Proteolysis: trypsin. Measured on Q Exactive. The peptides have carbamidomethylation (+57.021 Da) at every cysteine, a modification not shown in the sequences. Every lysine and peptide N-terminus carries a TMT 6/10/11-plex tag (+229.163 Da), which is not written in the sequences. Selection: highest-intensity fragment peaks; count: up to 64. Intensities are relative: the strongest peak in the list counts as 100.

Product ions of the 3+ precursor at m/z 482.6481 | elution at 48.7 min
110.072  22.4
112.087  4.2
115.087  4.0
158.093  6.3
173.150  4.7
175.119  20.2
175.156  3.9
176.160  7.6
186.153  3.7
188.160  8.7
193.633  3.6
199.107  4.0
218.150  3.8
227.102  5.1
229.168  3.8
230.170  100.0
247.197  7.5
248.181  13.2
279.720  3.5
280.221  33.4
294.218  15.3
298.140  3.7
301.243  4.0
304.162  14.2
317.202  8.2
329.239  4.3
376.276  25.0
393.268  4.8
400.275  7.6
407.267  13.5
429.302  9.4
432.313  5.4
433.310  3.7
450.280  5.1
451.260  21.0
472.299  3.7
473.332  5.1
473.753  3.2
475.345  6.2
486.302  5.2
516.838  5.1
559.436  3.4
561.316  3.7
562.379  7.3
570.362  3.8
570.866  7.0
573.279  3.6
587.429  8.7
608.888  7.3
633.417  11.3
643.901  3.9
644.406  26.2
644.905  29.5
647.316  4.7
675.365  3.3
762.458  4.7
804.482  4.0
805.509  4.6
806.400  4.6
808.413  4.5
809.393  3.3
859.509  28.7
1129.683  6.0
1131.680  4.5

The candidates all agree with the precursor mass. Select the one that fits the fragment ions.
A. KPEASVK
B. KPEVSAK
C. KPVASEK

The answer is A. b and y ions that find a matching peak: 10 for A, 7 for B and 5 for C.

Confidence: 99%
Peak assignments:
- tag ion, 230.170
- b1(2+), 294.218
- internal PEA, 298.140
- y1, 376.276
- b3(2+), 407.267
- y2, 475.345
- b5(2+), 486.302
- a1, 559.436
- y3, 562.379
- b1, 587.429
- y4, 633.417
- y5, 762.458
- y6, 859.509